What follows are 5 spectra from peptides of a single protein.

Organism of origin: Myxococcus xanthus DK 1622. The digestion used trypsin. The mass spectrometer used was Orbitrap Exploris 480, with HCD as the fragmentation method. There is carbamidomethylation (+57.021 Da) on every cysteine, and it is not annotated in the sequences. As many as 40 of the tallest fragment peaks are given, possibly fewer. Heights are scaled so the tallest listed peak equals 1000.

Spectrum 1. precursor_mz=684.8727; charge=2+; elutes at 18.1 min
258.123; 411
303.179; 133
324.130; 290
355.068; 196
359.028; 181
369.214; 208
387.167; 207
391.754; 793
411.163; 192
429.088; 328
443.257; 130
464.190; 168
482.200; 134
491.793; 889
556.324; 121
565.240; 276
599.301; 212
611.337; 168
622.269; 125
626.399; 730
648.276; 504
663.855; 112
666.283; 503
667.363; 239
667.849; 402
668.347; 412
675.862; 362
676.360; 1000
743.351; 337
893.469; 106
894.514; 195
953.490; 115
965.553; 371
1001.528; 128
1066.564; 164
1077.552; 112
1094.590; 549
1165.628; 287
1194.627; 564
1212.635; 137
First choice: WAEAERPILQR
Confidence: confident
Fragment ions:
258.123; 411 (b2)
303.179; 133 (y2)
324.130; 290 (?)
355.068; 196 (?)
359.028; 181 (?)
369.214; 208 (?)
387.167; 207 (b3)
391.754; 793 (y6(2+))
411.163; 192 (?)
429.088; 328 (?)
443.257; 130 (?)
464.190; 168 (?)
482.200; 134 (?)
491.793; 889 (y8(2+))
556.324; 121 (y9(2+))
565.240; 276 (?)
599.301; 212 (?)
611.337; 168 (?)
622.269; 125 (?)
626.399; 730 (y5)
648.276; 504 (?)
663.855; 112 (?)
666.283; 503 (?)
667.363; 239 (?)
667.849; 402 (?)
668.347; 412 (?)
675.862; 362 (precursor-H2O(2+))
676.360; 1000 (precursor-NH3(2+))
743.351; 337 (b6)
893.469; 106 (?)
894.514; 195 (y7-NH3)
953.490; 115 (b8)
965.553; 371 (y8-NH3)
1001.528; 128 (?)
1066.564; 164 (b9)
1077.552; 112 (?)
1094.590; 549 (y9-NH3)
1165.628; 287 (y10-NH3)
1194.627; 564 (b10)
1212.635; 137 (?)

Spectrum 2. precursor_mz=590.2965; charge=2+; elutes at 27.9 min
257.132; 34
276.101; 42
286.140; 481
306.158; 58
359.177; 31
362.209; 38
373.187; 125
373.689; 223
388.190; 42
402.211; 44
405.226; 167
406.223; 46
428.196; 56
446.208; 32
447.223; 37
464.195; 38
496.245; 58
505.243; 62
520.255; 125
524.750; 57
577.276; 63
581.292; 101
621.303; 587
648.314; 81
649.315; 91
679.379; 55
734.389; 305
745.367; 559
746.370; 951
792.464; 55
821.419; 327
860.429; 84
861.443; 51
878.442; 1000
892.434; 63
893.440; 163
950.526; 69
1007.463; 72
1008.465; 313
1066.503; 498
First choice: LGMGSITDVMR
Confidence: confident
Fragment ions:
257.132; 34 (?)
276.101; 42 (MGS internal)
286.140; 481 (?)
306.158; 58 (y2)
359.177; 31 (b4)
362.209; 38 (?)
373.187; 125 (?)
373.689; 223 (?)
388.190; 42 (?)
402.211; 44 (y7-H2O(2+))
405.226; 167 (y3)
406.223; 46 (?)
428.196; 56 (b5-H2O)
446.208; 32 (b5)
447.223; 37 (?)
464.195; 38 (?)
496.245; 58 (?)
505.243; 62 (y9(2+))
520.255; 125 (y4)
524.750; 57 (y10-H2O(2+))
577.276; 63 (?)
581.292; 101 (precursor-H2O(2+))
621.303; 587 (y5)
648.314; 81 (?)
649.315; 91 (?)
679.379; 55 (?)
734.389; 305 (y6)
745.367; 559 (?)
746.370; 951 (?)
792.464; 55 (?)
821.419; 327 (y7)
860.429; 84 (y8-H2O)
861.443; 51 (?)
878.442; 1000 (y8)
892.434; 63 (?)
893.440; 163 (?)
950.526; 69 (?)
1007.463; 72 (?)
1008.465; 313 (?)
1066.503; 498 (y10)
Likely also present: GIDFPALCER (2+, m/z 589.29): 286.14 [b3], 464.20 [y3], 577.28 [y4], 648.31 [y5], 745.37 [y6], 892.43 [y7], 1007.46 [y8]

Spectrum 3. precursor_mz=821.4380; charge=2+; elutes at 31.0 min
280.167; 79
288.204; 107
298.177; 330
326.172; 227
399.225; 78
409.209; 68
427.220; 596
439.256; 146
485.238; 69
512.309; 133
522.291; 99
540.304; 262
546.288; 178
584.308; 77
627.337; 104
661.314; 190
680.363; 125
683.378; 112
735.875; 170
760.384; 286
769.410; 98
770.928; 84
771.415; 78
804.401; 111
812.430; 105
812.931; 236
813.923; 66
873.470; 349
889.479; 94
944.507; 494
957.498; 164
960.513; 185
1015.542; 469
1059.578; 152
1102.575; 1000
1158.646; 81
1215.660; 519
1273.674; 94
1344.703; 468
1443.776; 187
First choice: TPVELSAALVDEEIR
Confidence: confident
Fragment ions:
280.167; 79 (b3-H2O)
288.204; 107 (y2)
298.177; 330 (b3)
326.172; 227 (PVE internal)
399.225; 78 (a4)
409.209; 68 (b4-H2O)
427.220; 596 (b4)
439.256; 146 (PVEL internal)
485.238; 69 (?)
512.309; 133 (a5)
522.291; 99 (b5-H2O)
540.304; 262 (b5)
546.288; 178 (y4)
584.308; 77 (?)
627.337; 104 (b6)
661.314; 190 (y5)
680.363; 125 (b7-H2O)
683.378; 112 (?)
735.875; 170 (?)
760.384; 286 (y6)
769.410; 98 (b8)
770.928; 84 (?)
771.415; 78 (?)
804.401; 111 (?)
812.430; 105 (precursor-H2O(2+))
812.931; 236 (precursor-NH3(2+))
813.923; 66 (?)
873.470; 349 (y7)
889.479; 94 (?)
944.507; 494 (y8)
957.498; 164 (?)
960.513; 185 (?)
1015.542; 469 (y9)
1059.578; 152 (?)
1102.575; 1000 (y10)
1158.646; 81 (?)
1215.660; 519 (y11)
1273.674; 94 (?)
1344.703; 468 (y12)
1443.776; 187 (y13)

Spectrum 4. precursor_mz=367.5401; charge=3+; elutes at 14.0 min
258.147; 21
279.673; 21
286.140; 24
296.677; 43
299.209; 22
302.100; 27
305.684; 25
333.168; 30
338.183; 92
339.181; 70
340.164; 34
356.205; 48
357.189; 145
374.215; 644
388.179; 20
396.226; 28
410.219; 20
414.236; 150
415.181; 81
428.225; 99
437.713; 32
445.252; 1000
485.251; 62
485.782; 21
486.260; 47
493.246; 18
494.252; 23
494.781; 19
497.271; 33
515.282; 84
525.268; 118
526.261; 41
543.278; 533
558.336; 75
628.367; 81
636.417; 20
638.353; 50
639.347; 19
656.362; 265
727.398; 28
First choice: KLGDELAQAR
Confidence: confident
Fragment ions:
258.147; 21 (?)
279.673; 21 (y5(2+))
286.140; 24 (LGD internal)
296.677; 43 (?)
299.209; 22 (b3)
302.100; 27 (GDE internal)
305.684; 25 (?)
333.168; 30 (?)
338.183; 92 (?)
339.181; 70 (?)
340.164; 34 (?)
356.205; 48 (y3-H2O)
357.189; 145 (y3-NH3)
374.215; 644 (y3)
388.179; 20 (?)
396.226; 28 (b4-H2O)
410.219; 20 (?)
414.236; 150 (b4)
415.181; 81 (LGDE internal)
428.225; 99 (?)
437.713; 32 (?)
445.252; 1000 (y4)
485.251; 62 (?)
485.782; 21 (?)
486.260; 47 (?)
493.246; 18 (?)
494.252; 23 (?)
494.781; 19 (?)
497.271; 33 (?)
515.282; 84 (a5)
525.268; 118 (b5-H2O)
526.261; 41 (?)
543.278; 533 (b5)
558.336; 75 (y5)
628.367; 81 (a6)
636.417; 20 (?)
638.353; 50 (b6-H2O)
639.347; 19 (?)
656.362; 265 (b6)
727.398; 28 (b7)

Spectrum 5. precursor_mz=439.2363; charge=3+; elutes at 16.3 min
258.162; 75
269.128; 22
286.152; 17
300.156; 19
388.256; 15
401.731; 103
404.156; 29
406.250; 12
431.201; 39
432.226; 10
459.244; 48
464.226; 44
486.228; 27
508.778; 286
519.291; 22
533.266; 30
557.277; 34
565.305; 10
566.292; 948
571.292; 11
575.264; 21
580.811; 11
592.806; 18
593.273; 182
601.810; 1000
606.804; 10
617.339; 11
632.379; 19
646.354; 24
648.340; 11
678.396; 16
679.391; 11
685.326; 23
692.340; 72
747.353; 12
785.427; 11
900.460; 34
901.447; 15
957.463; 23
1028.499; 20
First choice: LADVDRLTQER
Confidence: confident
Fragment ions:
258.162; 75 (?)
269.128; 22 (?)
286.152; 17 (y2-H2O)
300.156; 19 (b3)
388.256; 15 (?)
401.731; 103 (y6(2+))
404.156; 29 (?)
406.250; 12 (?)
431.201; 39 (?)
432.226; 10 (?)
459.244; 48 (y7(2+))
464.226; 44 (?)
486.228; 27 (?)
508.778; 286 (y8(2+))
519.291; 22 (?)
533.266; 30 (y4)
557.277; 34 (?)
565.305; 10 (?)
566.292; 948 (y9(2+))
571.292; 11 (b10(2+))
575.264; 21 (?)
580.811; 11 (?)
592.806; 18 (y10-H2O(2+))
593.273; 182 (?)
601.810; 1000 (y10(2+))
606.804; 10 (?)
617.339; 11 (?)
632.379; 19 (?)
646.354; 24 (y5)
648.340; 11 (?)
678.396; 16 (?)
679.391; 11 (?)
685.326; 23 (?)
692.340; 72 (?)
747.353; 12 (?)
785.427; 11 (y6-NH3)
900.460; 34 (y7-NH3)
901.447; 15 (?)
957.463; 23 (?)
1028.499; 20 (?)
Likely also present: ERAEAQLMLQK (3+, m/z 439.57): 388.26 [y3], 486.23 [b4], 632.38 [y5], 685.33 [b6]

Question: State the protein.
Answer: FKBP-type peptidyl-prolyl isomerase, trigger factor family (MXAN_1178, Q1DD35).

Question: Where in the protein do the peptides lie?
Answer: LGMGSITDVMR (236-246), KLGDELAQAR (247-256), LADVDRLTQER (257-267), TPVELSAALVDEEIR (276-290), WAEAERPILQR (293-303).

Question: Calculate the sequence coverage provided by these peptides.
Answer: Coverage 14% (58/410 residues).